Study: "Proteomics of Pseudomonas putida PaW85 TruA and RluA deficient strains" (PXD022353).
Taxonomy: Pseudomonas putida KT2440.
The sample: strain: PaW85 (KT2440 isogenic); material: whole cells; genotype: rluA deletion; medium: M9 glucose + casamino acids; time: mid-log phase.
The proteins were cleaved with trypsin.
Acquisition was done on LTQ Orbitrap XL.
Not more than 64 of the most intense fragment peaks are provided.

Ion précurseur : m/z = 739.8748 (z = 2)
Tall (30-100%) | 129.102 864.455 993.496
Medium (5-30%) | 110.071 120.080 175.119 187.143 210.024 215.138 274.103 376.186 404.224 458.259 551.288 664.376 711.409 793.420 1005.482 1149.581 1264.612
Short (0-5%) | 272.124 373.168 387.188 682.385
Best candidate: LTDGVEAELFTQR
P(correct): 0.99
Mods: none; Chemical formula: C64H103N17O23; Error: -4.2 ppm; Matched intensity: 77%; Bond coverage: 10 of 12; From protein: Heme chaperone HemW (yggW, Q88CS9); Residues: 332-344; Measured neutral mass: 1477.735 Da; Order not fixed by the main ion series: L1-T2, T11-Q12
Labelled peaks: {"y8": 993.496, "y7": 864.455, "y11": 1264.612, "y6": 793.420, "a2": 187.143, "y5": 664.376, "y1": 175.119, "y10": 1149.581, "b2": 215.138, "y4": 551.288, "immonium F": 120.080, "y3": 404.224, "internal-TDG": 274.103, "b4": 387.188, "internal-TDGV": 373.168, "internal-DGV": 272.124}